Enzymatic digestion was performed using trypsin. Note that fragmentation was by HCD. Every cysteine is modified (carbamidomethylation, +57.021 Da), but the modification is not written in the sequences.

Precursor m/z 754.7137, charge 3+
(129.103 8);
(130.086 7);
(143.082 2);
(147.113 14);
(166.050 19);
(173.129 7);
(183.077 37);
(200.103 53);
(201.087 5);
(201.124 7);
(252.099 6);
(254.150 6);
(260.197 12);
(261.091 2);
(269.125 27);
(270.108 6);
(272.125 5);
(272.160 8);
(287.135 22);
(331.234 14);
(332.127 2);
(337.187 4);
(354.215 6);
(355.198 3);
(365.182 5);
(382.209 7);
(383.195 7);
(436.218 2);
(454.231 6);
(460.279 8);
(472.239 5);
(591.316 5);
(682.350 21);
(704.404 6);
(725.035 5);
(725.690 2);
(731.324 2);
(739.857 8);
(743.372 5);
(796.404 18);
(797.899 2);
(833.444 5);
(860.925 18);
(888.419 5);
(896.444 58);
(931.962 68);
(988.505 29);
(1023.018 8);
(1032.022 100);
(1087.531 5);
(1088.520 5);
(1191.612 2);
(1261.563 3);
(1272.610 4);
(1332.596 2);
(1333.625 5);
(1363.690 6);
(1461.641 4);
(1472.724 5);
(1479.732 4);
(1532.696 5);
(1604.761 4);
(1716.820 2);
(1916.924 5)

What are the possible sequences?
AQSLAAEIDTASRDELMEALK
Posterior probability: 99%

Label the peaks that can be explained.
147.113  y1
260.197  y2
331.234  y3
460.279  y4
591.316  y5
704.404  y6
833.444  y7
1191.612  y10
1363.690  y12
682.350  y12++
739.857  y13++
796.404  y14++
860.925  y15++
896.444  y16++
931.962  y17++
988.505  y18++
1032.022  y19++
200.103  b2
287.135  b3
129.103  y1-H2O
130.086  y1-NH3
1023.018  y19-H2O++
183.077  b2-NH3
269.125  b3-H2O
270.108  b3-NH3
382.209  b4-H2O
383.195  b4-NH3
454.231  b5-NH3
143.082  AA internal
173.129  SL-CO internal
201.087  AE internal
201.124  SL internal
254.150  SLA-H2O internal
261.091  ME internal
272.125  AAE internal
272.160  SLA internal
332.127  MEA internal

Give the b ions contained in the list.
b2 and b3.

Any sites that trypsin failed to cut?
Yes, 1: after R13.

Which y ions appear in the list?
y1, y2, y3, y4, y5, y6, y7, y10, y12, y13, y14, y15, y16, y17, y18 and y19.